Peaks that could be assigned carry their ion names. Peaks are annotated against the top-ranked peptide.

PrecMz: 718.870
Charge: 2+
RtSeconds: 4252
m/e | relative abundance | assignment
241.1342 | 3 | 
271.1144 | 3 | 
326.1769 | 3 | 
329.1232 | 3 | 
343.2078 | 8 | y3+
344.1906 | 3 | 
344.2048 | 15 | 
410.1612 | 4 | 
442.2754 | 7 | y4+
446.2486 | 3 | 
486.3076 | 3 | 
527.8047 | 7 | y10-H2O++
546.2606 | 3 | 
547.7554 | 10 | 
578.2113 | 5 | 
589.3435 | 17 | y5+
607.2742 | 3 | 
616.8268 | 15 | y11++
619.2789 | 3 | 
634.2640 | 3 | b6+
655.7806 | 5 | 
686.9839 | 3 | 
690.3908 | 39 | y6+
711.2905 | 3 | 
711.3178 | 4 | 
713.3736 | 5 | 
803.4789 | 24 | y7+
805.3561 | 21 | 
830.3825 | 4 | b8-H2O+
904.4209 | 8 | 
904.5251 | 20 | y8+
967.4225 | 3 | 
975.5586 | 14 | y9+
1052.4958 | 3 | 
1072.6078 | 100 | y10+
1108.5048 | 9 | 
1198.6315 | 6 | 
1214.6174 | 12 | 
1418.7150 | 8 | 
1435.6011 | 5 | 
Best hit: GFC(cam)PATLTFVPAR, 99%
Calculated monoisotopic mass: 1435.7282 Da; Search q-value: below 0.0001; Neutral mass: 1435.725 Da; Residues whose order the peaks leave open: G1-F2, P11-R13

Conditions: The protease here was trypsin. Spectrometer: timsTOF Pro.